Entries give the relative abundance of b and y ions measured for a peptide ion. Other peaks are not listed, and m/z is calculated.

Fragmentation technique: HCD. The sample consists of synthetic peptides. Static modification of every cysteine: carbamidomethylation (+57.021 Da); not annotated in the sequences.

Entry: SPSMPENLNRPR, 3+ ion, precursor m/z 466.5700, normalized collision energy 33
175.12 35 y1
185.09 220 b2
272.12 77 b3
272.17 61 y2
328.20 7 y5²⁺
385.23 105 y6²⁺
403.16 5 b4
428.27 6 y3
449.75 35 y7²⁺
498.27 999 y8²⁺
542.32 17 y4
563.79 301 y9²⁺
607.31 922 y10²⁺
612.30 49 b11²⁺
655.40 7 y5
655.84 79 y11²⁺
769.44 15 y6
898.49 10 y7
995.54 26 y8

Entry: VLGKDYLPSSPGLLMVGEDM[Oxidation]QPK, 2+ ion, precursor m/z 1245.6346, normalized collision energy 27
398.28 66 b4
513.30 110 b5
519.26 98 y4
634.29 43 y5
676.37 148 b6
789.45 999 b7
820.35 115 y7
907.95 45 y17²⁺
919.42 92 y8
986.51 51 b19²⁺
1050.46 79 y9
1060.57 182 b10
1111.05 63 y20²⁺
1139.56 133 y21²⁺
1163.54 70 y10
1214.64 230 b12
1430.70 260 y13
1440.81 52 b14
1604.77 45 y15
1670.92 61 b16
1701.82 697 y16
1814.90 60 y17

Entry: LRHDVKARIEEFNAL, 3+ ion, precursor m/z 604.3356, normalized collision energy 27
132.10 276 y1
203.14 199 y2
261.64 16 b4²⁺
270.19 15 b2
311.18 24 b5²⁺
317.18 20 y3
375.22 15 b6²⁺
407.25 9 b3
488.79 18 b8²⁺
522.28 301 b4
609.86 74 b10²⁺
621.35 29 b5
645.36 39 y11²⁺
674.38 188 b11²⁺
747.91 341 b12²⁺
804.93 999 b13²⁺
840.45 550 b14²⁺
849.46 21 y14²⁺